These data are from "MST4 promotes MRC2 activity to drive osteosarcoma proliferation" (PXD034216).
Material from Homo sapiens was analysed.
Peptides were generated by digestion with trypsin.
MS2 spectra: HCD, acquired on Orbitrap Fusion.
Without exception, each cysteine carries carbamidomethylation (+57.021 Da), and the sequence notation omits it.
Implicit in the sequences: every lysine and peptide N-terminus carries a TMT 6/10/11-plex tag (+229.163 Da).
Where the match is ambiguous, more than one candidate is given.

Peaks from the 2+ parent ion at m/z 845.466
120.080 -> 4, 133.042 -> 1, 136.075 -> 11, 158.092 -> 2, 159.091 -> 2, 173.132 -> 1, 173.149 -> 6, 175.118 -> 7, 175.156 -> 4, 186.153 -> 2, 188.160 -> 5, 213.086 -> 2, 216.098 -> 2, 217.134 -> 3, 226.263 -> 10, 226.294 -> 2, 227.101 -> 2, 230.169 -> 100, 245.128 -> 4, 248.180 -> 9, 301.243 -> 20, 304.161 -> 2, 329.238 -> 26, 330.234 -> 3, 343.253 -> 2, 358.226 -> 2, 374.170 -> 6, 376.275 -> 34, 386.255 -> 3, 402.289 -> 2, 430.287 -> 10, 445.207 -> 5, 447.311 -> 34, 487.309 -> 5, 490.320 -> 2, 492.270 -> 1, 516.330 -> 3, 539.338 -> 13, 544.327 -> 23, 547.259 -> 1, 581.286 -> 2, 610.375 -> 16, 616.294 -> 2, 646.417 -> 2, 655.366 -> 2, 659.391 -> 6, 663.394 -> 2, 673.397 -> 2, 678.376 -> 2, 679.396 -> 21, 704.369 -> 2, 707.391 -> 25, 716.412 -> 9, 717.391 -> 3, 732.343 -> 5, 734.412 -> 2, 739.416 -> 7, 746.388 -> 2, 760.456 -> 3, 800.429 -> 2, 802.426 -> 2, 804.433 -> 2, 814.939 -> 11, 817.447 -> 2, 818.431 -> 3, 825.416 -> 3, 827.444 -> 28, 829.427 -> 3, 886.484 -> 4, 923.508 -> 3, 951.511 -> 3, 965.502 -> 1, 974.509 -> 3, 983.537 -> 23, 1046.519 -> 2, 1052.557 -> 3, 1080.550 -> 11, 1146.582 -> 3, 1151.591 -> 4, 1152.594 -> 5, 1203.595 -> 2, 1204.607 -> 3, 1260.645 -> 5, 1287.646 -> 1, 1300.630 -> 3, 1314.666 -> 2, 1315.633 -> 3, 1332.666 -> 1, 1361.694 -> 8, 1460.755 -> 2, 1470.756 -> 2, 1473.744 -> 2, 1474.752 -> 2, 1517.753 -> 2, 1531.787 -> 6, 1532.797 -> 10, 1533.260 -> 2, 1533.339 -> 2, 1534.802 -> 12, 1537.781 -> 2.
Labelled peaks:
mz,ion
376.275,y1
539.338,y2
610.375,y3
739.416,y4
886.484,y5
983.537,y6
492.270,y6^2+
1260.645,y9
1361.694,y10
329.238,b1
430.287,b2
487.309,b3
544.327,b4
707.391,b5
951.511,b7
1080.550,b8
1151.591,b9
301.243,a1
402.289,a2
516.330,a4
679.396,a5
1052.557,a8
216.098,internal TGG
374.170,internal PFE
445.207,internal PFEA
120.080,imm F
136.075,imm Y
230.169,tag ion
1152.594,b9 iso1
ID: VTGGYPFEAYK, very strong
Modifications: only the fixed ones
Chemical formula: C75[13C]8H122N14[15N]2O21
Calculated monoisotopic mass: 1688.9180 Da
Cleavages seen: 10 of 10
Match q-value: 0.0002
Organism: Homo sapiens
Precursor neutral mass: 1688.917 Da
Residues the ladder does not order: none